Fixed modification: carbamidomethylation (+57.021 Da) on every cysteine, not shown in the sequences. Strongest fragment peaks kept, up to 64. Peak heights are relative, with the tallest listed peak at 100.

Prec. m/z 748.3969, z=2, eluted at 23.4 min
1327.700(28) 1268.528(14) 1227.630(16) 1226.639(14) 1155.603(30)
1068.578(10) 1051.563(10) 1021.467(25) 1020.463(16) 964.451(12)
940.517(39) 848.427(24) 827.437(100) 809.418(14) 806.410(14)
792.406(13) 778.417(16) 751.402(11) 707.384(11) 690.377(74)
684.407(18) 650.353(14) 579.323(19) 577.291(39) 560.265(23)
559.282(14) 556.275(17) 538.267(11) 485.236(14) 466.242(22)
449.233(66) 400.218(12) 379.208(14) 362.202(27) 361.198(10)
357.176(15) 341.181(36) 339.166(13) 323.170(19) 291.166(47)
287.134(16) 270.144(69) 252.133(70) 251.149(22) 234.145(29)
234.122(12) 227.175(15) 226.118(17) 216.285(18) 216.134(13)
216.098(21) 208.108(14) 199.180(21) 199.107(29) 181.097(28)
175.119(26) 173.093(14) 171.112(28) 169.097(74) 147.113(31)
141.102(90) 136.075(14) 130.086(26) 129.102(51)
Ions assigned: 129.102 y1-H2O, 130.086 y1-NH3, 141.102 a2, 147.113 y1, 169.097 b2, 171.112 internal PT-CO, 173.093 internal TA, 181.097 internal PT-H2O, 199.107 internal PT, 216.098 internal SQ, 216.134 y2-H2O, 234.145 y2, 251.149 internal IH, 252.133 b3-H2O, 270.144 b3, 287.134 internal ASQ, 291.166 y3, 323.170 b4-H2O, 341.181 b4, 357.176 internal PTAS, 362.202 y4, 379.208 internal QIH, 400.218 internal ASQI, 449.233 y5, 466.242 internal SQIH, 485.236 internal PTASQ, 538.267 b6-H2O, 556.275 b6, 559.282 y6-H2O, 560.265 y6-NH3, 577.291 y6, 690.377 y7, 778.417 a8, 806.410 b8, 809.418 y8-H2O, 827.437 y8, 940.517 y9, 1051.563 y10-NH3, 1068.578 y10, 1155.603 y11, 1226.639 y12, 1327.700 y13
ID: APTASQIHLQSAGSK
Reliability: almost certain
Runners-up: none close
Modified residues: none | Calculated mass: 1494.7791 Da | Error: +0.1 ppm | Bond coverage: 13 of 14 | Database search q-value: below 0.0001 | Source protein: Lipoprotein (PMI2670, B4EY38) | Residues: 181-195 | Observed mass: 1494.779 Da | Residues the ladder does not order: A1-P2

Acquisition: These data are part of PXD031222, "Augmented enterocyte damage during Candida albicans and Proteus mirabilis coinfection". The study's record names Candida albicans and Proteus mirabilis HI4320. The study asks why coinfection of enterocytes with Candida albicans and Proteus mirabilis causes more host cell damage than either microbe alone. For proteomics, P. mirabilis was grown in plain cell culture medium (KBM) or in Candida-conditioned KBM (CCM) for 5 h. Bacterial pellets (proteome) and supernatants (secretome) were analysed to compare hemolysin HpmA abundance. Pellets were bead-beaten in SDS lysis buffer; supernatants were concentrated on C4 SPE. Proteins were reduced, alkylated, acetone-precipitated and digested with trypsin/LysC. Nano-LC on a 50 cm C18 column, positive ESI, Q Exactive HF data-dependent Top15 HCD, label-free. Experimental condition: strain: HI4320; medium: KBM cell culture medium; treatment: none (unconditioned medium); time: 5 h. The peptides result from digestion with trypsin. The instrument was Q Exactive HF.